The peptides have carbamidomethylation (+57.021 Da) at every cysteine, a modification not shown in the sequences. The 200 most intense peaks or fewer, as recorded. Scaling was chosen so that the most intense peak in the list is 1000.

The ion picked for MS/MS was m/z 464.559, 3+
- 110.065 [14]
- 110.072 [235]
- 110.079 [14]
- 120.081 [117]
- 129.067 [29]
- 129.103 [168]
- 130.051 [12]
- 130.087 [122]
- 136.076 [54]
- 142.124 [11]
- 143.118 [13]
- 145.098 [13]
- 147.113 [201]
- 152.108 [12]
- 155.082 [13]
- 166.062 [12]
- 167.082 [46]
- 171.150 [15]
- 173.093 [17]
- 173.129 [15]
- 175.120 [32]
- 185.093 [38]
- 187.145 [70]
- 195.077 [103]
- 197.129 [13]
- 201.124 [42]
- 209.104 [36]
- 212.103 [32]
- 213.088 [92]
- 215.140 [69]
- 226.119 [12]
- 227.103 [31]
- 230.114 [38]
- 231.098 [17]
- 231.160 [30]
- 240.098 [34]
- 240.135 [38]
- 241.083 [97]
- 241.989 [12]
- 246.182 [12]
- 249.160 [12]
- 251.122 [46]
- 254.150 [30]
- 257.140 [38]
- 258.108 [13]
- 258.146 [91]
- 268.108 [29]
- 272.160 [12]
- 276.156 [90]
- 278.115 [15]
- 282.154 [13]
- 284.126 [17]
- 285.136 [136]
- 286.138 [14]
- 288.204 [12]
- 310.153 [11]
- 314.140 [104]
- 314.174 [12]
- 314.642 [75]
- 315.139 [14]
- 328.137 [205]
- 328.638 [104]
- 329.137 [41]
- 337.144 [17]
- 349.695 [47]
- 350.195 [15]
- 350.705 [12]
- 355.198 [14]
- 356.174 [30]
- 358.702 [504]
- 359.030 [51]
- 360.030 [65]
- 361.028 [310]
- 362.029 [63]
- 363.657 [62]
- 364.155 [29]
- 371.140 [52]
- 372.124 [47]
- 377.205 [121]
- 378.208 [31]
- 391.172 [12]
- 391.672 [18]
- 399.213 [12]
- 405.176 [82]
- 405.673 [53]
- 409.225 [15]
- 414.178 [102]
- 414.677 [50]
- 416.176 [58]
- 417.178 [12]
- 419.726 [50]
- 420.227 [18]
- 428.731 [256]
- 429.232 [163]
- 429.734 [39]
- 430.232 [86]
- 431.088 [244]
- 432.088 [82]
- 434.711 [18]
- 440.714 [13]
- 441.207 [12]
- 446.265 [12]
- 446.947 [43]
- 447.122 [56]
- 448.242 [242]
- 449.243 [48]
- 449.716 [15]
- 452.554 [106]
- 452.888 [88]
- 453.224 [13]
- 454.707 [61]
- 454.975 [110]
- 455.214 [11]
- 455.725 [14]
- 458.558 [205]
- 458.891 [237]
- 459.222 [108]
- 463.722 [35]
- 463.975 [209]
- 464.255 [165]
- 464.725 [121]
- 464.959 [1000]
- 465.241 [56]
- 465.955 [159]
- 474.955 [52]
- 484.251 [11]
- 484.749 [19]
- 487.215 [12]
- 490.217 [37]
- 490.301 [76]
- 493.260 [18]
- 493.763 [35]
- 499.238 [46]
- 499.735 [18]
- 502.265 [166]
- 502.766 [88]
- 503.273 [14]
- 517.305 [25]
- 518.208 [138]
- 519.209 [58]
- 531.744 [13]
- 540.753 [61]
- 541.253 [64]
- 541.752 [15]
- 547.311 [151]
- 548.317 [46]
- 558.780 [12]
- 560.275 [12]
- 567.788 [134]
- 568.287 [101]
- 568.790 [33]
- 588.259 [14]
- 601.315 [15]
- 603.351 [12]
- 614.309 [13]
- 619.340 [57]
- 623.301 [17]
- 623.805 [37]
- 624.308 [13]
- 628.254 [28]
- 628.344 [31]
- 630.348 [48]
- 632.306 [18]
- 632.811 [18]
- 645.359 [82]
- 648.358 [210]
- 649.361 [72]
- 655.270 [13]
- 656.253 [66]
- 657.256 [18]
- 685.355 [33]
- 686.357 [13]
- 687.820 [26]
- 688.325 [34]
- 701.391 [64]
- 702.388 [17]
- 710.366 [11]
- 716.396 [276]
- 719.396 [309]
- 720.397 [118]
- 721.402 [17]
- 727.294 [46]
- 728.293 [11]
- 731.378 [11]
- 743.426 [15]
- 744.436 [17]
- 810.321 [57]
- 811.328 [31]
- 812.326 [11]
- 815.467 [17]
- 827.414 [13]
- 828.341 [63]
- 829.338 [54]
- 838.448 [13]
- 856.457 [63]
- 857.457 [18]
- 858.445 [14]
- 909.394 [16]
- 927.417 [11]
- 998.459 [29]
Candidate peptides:
1. QEMFHATVATEK (prob. 0.99)
Mods: none; Monoisotopic mass: 1390.6551 Da; Intensity explained: 50%; Cleavages seen: 11 of 11; Protein: Interferon-inducible protein AIM2 (AIM2, O14862); Location: 174-185; Protein's organism: Homo sapiens
Assignments:
110.072	imm H
120.081	imm F
129.103	y1-18
130.087	y1-17
145.098	internal AT-28
147.113	y1
155.082	internal AT-18
173.093	internal AT
173.129	internal TV-28
201.124	internal TV
209.104	internal HA
213.088	internal TE-18
230.114	a2
231.098	internal TE
240.098	b2-18
241.083	b2-17
254.150	internal ATV-18
257.140	internal FH-28
258.108	b2
258.146	y2-18
272.160	internal ATV
276.156	y2
285.136	internal FH
286.138	internal FH M+1
310.153	internal HAT
328.137	b5-18^2
328.638	b5-18^2 M+1
329.137	b5-18^2 M+2
337.144	b5^2
356.174	internal FHA
363.657	b6-18^2
364.155	b6-18^2 M+1
371.140	b3-18
372.124	b3-17
377.205	y3
378.208	y3 M+1
414.178	b7-18^2
414.677	b7-18^2 M+1
416.176	internal MFH
417.178	internal MFH M+1
419.726	y8-18^2
420.227	y8-18^2 M+1
428.731	y8^2
429.232	y8^2 M+1
429.734	y8^2 M+2
430.232	y4-18
448.242	y4
449.243	y4 M+1
458.558	precursor-18^3
458.891	precursor-18^3 M+1
459.222	precursor-18^3 M+2
487.215	internal MFHA
493.260	y9-18^2
499.238	b9-18^2
499.735	b9-18^2 M+1
502.265	y9^2
502.766	y9^2 M+1
503.273	y9^2 M+2
518.208	b4-18
519.209	b4-18 M+1
547.311	y5
548.317	y5 M+1
558.780	y10-18^2
567.788	y10^2
568.287	y10^2 M+1
568.790	y10^2 M+2
623.301	y11-18^2
630.348	y6-18
632.306	y11^2
632.811	y11^2 M+1
648.358	y6
649.361	y6 M+1
655.270	b5-18
656.253	b5-17
657.256	b5-17 M+1
701.391	y7-18
719.396	y7
720.397	y7 M+1
721.402	y7 M+2
727.294	b6-17
728.293	b6-17 M+1
828.341	b7-17
829.338	b7-17 M+1
838.448	y8-18
856.457	y8
857.457	y8 M+1

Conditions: Sampled organism(s): Homo sapiens. Proteins were cut into peptides with trypsin. Note that fragmentation was by HCD.